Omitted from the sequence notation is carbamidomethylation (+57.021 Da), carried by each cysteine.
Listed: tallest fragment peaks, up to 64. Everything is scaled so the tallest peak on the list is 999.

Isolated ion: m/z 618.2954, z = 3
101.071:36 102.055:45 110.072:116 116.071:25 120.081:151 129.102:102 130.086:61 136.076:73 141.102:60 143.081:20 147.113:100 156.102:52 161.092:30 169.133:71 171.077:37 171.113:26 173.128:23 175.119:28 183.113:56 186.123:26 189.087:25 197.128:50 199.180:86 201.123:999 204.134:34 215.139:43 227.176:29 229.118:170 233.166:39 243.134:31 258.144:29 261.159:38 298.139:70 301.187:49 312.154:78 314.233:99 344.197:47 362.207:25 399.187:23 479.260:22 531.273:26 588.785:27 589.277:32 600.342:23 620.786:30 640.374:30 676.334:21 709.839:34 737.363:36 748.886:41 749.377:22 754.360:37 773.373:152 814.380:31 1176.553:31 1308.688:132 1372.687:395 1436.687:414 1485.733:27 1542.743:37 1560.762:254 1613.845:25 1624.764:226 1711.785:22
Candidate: DISTPVDVSNRDM[+15.9949]M[+15.9949]LK, fairly high, 90%
Modified residues: oxidation on M13 and oxidation on M14
Monoisotopic mass: 1851.8706 Da
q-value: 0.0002
Protein match: T-complex protein 1 subunit gamma (cct3, Q8JHI7)
Residues: 138-153
Annotated peaks: 129.102 [y1-H2O]; 130.086 [y1-NH3]; 147.113 [y1]; 161.092 [internal-ST-CO]; 169.133 [internal-PV-CO]; 171.077 [internal-ST-H2O]; 189.087 [internal-ST]; 197.128 [internal-PV]; 201.123 [a2]; 229.118 [b2]; 298.139 [b3-H2O]; 312.154 [internal-PVD]; 399.187 [b4-H2O]; 588.785 [y10-CH4SO^2]; 620.786 [y10^2]; 709.839 [y12-H2O^2]; 1372.687 [y12-CH4SO]; 1436.687 [y12]; 1560.762 [y14-CH4SO]; 1624.764 [y14]

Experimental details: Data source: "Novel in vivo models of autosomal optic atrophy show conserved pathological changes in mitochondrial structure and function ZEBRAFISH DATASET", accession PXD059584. organism=Danio rerio. The sample: material: larval heads. The digesting enzyme was trypsin. MS instrument: Q Exactive. Processing: isotope clusters collapsed and converted to charge 1; other peaks left as measured.